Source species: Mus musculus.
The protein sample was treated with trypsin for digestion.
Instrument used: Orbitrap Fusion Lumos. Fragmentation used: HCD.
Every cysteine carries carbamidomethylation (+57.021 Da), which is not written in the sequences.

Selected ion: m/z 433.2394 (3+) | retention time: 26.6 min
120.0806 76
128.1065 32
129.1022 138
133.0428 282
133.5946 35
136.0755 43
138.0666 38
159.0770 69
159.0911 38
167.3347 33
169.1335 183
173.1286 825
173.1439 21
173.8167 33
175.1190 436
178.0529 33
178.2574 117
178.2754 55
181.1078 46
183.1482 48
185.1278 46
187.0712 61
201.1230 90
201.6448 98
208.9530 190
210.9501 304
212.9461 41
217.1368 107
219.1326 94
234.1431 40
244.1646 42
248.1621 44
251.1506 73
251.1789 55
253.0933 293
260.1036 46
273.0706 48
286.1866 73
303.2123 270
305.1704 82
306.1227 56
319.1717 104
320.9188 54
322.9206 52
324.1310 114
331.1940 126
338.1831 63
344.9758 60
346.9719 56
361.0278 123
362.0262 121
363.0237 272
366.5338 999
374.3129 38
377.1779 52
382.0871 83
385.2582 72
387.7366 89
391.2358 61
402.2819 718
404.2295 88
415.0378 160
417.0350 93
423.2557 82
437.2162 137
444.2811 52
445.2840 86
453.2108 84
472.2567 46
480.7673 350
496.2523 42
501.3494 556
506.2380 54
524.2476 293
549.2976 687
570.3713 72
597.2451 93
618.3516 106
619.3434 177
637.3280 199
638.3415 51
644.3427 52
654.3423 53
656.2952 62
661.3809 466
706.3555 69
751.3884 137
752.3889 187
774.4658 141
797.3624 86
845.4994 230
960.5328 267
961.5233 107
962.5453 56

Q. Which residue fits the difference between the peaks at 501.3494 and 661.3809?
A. The gap is 160.0315, which matches cysteine (C) with carbamidomethylation, residue mass 160.0306.

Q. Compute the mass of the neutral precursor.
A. M = (m/z − 1.00728) × 3 = 1296.696 Da.

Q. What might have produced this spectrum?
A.
1. SLHDALCVVKR [confident, 99%]

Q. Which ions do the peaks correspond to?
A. 366.5338 [y9^3]; 173.1286 [a2]; 402.2819 [y3]; 549.2976 [y9^2]; 501.3494 [y4]; 661.3809 [y5]; 175.1190 [y1]; 480.7673 [y8^2]; 253.0933 [internal HD]; 524.2476 [b5]; 133.0428 [imm(C(cam))]; 303.2123 [y2]; 960.5328 [y8]; 845.4994 [y7]; 637.3280 [b6]; 774.4658 [y6]; 437.2162 [internal LHDA]; 331.1940 [y5^2]; 324.1310 [internal HDA]; 319.1717 [b6^2]; 201.6448 [y3^2]; 201.1230 [b2]; 387.7366 [y6^2]; 404.2295 [y10^3]; 797.3624 [b7]; 453.2108 [b4]; 423.2557 [y7^2]; 286.1866 [y2-NH3]; 251.1506 [internal LH]; 385.2582 [y3-NH3]; 159.0770 [internal DA-CO]; 338.1831 [b3]; 187.0712 [internal DA]; 251.1789 [y4^2]; 506.2380 [b5-H2O]; 185.1278 [internal AL]; 472.2567 [y8-NH3^2]; 496.2523 [a5]